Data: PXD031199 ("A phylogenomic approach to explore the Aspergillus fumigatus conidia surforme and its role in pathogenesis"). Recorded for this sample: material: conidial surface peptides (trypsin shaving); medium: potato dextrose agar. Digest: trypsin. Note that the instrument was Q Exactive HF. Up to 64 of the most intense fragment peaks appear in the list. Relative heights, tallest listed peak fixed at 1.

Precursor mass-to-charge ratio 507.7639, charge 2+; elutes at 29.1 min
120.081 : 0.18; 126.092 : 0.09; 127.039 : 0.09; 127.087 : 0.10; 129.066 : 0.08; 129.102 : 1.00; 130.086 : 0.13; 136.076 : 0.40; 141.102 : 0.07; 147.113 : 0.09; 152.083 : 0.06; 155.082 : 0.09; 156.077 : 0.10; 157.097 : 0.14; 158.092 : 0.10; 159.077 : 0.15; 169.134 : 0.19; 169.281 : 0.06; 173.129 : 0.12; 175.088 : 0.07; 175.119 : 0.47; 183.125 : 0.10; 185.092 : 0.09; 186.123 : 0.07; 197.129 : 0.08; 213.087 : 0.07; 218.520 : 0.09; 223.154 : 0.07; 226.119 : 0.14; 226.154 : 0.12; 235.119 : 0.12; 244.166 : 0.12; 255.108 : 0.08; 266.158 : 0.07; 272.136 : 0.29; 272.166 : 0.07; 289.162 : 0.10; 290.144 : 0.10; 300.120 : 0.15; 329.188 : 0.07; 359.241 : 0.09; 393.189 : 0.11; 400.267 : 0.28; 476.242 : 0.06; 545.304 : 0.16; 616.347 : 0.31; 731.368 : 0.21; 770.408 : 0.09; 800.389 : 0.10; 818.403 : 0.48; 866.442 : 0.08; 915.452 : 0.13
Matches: {"VPSDAGEALR": "99%"}
PTMs: none
Precursor mass error: -0.9 ppm
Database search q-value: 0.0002
Precursor neutral mass: 1013.513 Da
Residues the ladder does not order: G6-E7, A8-L9
Annotated peaks: 818.403: y8 | 175.119: y1 | 616.347: y6 | 731.368: y7 | 169.134: a2 | 545.304: y5 | 300.120: internal-PSD | 915.452: y9 | 800.389: y8-18 | 158.092: y1-17 | 359.241: y3 | 197.129: b2